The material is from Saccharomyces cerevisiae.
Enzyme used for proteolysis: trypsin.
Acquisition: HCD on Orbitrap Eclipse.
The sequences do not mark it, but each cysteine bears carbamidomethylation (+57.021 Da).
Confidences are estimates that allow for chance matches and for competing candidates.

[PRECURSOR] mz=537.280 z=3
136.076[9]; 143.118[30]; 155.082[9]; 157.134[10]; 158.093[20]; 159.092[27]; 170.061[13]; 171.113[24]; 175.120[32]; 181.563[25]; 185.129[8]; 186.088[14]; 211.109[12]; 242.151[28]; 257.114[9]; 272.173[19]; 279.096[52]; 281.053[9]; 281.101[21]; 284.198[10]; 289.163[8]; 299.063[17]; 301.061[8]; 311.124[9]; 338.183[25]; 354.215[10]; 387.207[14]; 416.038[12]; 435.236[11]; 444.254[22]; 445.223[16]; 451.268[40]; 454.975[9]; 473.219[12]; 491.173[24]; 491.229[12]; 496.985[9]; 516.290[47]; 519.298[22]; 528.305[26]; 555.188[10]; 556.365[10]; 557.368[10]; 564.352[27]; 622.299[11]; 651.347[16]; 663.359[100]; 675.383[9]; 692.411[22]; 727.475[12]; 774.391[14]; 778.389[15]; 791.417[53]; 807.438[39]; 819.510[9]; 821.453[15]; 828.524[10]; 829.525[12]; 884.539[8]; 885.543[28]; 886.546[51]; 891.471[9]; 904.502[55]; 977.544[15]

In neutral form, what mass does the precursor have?
1608.818 Da, the result of (m/z minus 1.00728) times 3.

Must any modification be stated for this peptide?
Yes, record acetylation on K8.

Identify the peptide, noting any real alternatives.
NASTTSAK[Acetyl]DQIIYR
Estimated confidence: 0.99

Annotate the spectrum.
136.076: imm Y, 143.118: imm K(ac), 158.093: a2, 175.120: y1, 186.088: b2, 338.183: y2, 451.268: y3, 564.352: y4, 675.383: y5-NH3, 692.411: y5, 807.438: y6, 977.544: y7

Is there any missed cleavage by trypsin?
No, none.

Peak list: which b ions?
b2.